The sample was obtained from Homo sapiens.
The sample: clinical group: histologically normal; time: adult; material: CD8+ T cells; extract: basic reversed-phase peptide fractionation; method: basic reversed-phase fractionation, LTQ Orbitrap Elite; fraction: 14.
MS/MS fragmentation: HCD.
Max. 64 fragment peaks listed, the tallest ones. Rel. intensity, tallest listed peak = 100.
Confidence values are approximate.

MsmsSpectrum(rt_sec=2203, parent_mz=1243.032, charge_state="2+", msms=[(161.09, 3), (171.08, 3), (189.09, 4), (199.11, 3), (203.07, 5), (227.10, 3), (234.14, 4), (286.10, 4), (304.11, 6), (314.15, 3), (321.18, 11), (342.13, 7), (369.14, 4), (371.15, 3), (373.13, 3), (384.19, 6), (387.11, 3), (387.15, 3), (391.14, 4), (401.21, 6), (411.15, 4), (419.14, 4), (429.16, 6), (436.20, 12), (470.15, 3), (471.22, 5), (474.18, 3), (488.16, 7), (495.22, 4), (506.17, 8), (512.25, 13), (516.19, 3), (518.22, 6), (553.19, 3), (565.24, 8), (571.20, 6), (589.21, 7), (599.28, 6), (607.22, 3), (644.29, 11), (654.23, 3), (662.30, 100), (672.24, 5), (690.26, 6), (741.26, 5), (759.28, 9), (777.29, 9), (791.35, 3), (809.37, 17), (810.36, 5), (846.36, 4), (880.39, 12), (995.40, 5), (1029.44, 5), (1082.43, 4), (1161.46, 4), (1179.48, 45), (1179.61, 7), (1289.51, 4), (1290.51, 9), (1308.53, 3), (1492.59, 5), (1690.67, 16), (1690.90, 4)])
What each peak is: 234.14 is y(2)+ +SK, 321.18 is y(3)+ +S, 436.20 is y(4)+ +D, 565.24 is y(5)+ +E, 662.30 is y(6)+ +P, 809.37 is y(7)+ +F, 189.09 is b(2)+ +TS, 304.11 is b(3)+ +D, 391.14 is b(4)+ +S, 506.17 is b(5)+ +D, 607.22 is b(6)+ +T, 644.29 is y(6)-H2O+, 171.08 is b(2)-H2O+, 286.10 is b(3)-H2O+, 373.13 is b(4)-H2O+, 488.16 is b(5)-H2O+, 589.21 is b(6)-H2O+, 690.26 is b(7)-H2O+, 777.29 is b(8)-H2O+, 1161.46 is b(12)-NH3+, 1289.51 is b(13)-NH3+, 161.09 is a(2)+, 199.11 is PT internal, 203.07 is SD internal, 227.10 is PE internal, 314.15 is GQQ internal, 342.13 is PED internal, 371.15 is PSDA internal, 384.19 is PTGQ internal, 419.14 is DSDT internal, 429.16 is PEDS internal, 512.25 is PTGQQ internal, 516.19 is PEDSS internal, 518.22 is PSDAF internal
Candidate: TSDSDTTSPTGQQPSDAFPEDSSK [confident]
Formula: C100H153N27O47
Calculated mass: 2484.0412 Da
Explained intensity: 60%
From protein: Rho GTPase-activating protein 25 (ARHGAP25, P42331)
Measured neutral mass: 2484.049 Da
Stretches of unproven order: T1-S2, T7-A17, S23-K24